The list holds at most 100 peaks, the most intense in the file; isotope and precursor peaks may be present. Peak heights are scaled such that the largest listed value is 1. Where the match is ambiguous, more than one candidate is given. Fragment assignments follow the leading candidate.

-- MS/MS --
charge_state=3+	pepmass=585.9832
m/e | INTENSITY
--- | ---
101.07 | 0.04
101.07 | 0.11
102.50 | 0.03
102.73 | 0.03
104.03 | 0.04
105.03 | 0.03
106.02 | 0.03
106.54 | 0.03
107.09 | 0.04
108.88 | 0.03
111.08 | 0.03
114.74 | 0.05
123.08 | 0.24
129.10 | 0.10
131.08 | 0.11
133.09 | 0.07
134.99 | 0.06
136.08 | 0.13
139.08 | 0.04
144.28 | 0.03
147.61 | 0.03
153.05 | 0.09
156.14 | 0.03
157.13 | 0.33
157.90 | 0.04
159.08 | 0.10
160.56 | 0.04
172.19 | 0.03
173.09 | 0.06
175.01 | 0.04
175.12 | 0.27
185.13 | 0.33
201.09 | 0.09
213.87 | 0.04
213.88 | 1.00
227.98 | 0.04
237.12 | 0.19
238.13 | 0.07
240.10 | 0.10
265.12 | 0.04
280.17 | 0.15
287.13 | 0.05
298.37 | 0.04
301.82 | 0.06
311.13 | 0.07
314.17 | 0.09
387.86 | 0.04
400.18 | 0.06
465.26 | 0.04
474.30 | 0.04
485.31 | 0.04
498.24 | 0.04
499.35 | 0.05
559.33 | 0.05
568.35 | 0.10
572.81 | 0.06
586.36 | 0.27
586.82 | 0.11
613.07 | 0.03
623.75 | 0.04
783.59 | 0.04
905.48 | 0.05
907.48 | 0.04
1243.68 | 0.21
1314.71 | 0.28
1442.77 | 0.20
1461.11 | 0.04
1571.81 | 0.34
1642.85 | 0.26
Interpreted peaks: y_1 +R (175.12); y_4 +LRD (559.33); y_4(2+) (280.17); y_10(2+) (572.81); y_11 +V (1243.68); y_12 +A (1314.71); y_13 +Q (1442.77); y_14 +E (1571.81); y_15 +A (1642.85); b_2 +IA (185.13); b_3 +E (314.17); a_2 (157.13); AEQA internal (400.18); imm. Q (101.07)
Leading candidate: IAEQAVAKAEADLRDR (very strong)
Elemental formula: C73H126N24O26
Calculated monoisotopic mass: 1754.9275 Da
Precursor mass error: +0.1 ppm
Share of listed intensity explained: 38%
Protein: ATP synthase subunit b (atpF, P27181)
Neutral mass: 1754.928 Da
Order taken from the database: A7-D12, L13-D15

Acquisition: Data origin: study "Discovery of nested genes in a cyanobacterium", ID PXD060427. The sample comes from Synechocystis sp. PCC 6803. Sample details: strain: PCC 6803; material: cells; genotype: wild type with plasmid pVZ322S expressing Chr1_116115-3xFLAG; treatment: bait: Chr1_116115-3xFLAG; time: 24 h after rhamnose induction; medium: CD medium (high-density cultivation); extract: anti-FLAG co-immunoprecipitation eluate. The digesting enzyme was trypsin. For these measurements the instrument was Q Exactive HF. The software merged each recognised isotope cluster into one peak at charge 1.